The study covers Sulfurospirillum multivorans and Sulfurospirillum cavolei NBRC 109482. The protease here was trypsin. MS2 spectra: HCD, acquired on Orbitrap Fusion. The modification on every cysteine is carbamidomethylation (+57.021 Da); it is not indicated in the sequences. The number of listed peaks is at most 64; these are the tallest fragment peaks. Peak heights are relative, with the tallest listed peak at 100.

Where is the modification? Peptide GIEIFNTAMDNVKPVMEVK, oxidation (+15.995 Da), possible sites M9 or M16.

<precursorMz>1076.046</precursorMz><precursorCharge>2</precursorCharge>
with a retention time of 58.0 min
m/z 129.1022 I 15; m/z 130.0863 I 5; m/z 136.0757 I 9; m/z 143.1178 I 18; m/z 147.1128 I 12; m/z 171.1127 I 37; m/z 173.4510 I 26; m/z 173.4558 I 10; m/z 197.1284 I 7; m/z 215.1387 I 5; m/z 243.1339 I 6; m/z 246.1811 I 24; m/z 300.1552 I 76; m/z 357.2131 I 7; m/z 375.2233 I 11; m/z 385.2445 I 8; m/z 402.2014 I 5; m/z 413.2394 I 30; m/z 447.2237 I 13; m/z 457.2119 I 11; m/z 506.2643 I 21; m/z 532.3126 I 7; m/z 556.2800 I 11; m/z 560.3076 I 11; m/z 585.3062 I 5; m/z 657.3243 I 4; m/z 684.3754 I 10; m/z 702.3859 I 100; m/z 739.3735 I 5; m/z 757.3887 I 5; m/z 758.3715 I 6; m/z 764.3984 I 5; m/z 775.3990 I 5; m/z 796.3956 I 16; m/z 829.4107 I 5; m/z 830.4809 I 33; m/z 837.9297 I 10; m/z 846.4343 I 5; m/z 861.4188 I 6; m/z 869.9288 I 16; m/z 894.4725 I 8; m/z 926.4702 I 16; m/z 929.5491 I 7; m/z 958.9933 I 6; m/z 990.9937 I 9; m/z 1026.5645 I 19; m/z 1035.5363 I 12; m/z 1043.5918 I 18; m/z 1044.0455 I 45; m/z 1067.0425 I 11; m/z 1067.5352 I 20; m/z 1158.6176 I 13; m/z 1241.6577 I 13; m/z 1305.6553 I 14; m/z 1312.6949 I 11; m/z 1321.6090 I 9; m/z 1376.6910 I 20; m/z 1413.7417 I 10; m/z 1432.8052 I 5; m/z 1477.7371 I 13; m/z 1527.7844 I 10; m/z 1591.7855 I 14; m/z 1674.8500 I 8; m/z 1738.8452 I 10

site: M9 | peptide: GIEIFNTAM[Oxidation]DNVKPVMEVK. Fits M9, not M16: y4 at 506.2643, y6 at 702.3859 and y7 at 830.4809.

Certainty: near certain
Matched peaks: 147.11 y1 | 246.18 y2 | 375.22 y3 | 506.26 y4 | 702.39 y6 | 830.48 y7 | 929.55 y8 | 1043.59 y9 | 1158.62 y10 | 1305.66 y11 | 1376.69 y12 | 1477.74 y13 | 739.37 y13^2 | 1591.79 y14 | 796.40 y14^2 | 1738.85 y15 | 869.93 y15^2 | 926.47 y16^2 | 990.99 y17^2 | 171.11 b2 | 300.16 b3 | 413.24 b4 | 560.31 b5 | 775.40 b7 | 846.43 b8 | 1321.61 b12 | 129.10 y1-H2O | 130.09 y1-NH3 | 357.21 y3-H2O | 684.38 y6-H2O | 1026.56 y9-NH3 | 1241.66 y11-CH4SO | 1312.69 y12-CH4SO | 1413.74 y13-CH4SO | 1527.78 y14-CH4SO | 764.40 y14-CH4SO^2 | 1674.85 y15-CH4SO | 837.93 y15-CH4SO^2 | 861.42 y15-NH3^2 | 894.47 y16-CH4SO^2 | 958.99 y17-CH4SO^2 | 657.32 b6-NH3 | 757.39 b7-H2O | 758.37 b7-NH3 | 829.41 b8-NH3 | 143.12 a2 | 385.24 a4 | 532.31 a5 | 1044.05 precursor-CH4SO^2 | 1067.04 precursor-H2O^2 | 1067.54 precursor-NH3^2 | 197.13 int PV | 215.14 int IE-CO | 243.13 int IE | 457.21 int PVME | 556.28 int PVMEV